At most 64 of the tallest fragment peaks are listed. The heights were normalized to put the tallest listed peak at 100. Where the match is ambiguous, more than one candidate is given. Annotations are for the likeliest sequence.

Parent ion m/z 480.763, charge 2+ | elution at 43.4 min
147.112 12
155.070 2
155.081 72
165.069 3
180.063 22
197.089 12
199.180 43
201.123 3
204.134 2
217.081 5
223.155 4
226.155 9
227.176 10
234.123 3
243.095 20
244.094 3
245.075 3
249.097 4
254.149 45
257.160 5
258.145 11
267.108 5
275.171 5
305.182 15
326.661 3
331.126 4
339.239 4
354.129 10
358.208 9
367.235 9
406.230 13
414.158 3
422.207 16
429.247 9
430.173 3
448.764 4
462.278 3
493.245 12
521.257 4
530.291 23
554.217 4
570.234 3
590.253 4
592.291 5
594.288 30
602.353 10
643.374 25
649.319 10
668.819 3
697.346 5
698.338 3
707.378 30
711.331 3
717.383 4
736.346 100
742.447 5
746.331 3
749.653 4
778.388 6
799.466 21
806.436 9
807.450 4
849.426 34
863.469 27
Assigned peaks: b2 155.08 | b3 254.15 | y6 707.38 | y5 594.29 | y8 863.47 | y6-CH4SO 643.37 | y5-CH4SO 530.29 | y8-CH4SO 799.47 | y3 422.21 | y4 493.25 | y1 147.11 | y2-NH3 258.15 | y7 806.44 | a3 226.16 | y3-CH4SO 358.21 | b4 367.24 | y4-CH4SO 429.25 | y2 275.17 | y7-CH4SO 742.45 | y2-H2O 257.16 | precursor-CH4SO(2+) 448.76 | a4 339.24
ID: PGVITAM[Oxidation]QK
Posterior probability: 99%
Competing matches: none
Mods: oxidation on M7; Formula: C41H73N11O13S; Backbone bonds with an ion: 8 of 8; Measured neutral mass: 959.511 Da; Residues whose order the peaks leave open: none

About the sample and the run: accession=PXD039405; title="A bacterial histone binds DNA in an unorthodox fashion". Experimental condition: organism: Bdellovibrio bacteriovorus; material: cells; extract: whole cell extract; method: Q Exactive, HCD, 120 min gradient. Digest: trypsin. Fragmentation mode: HCD.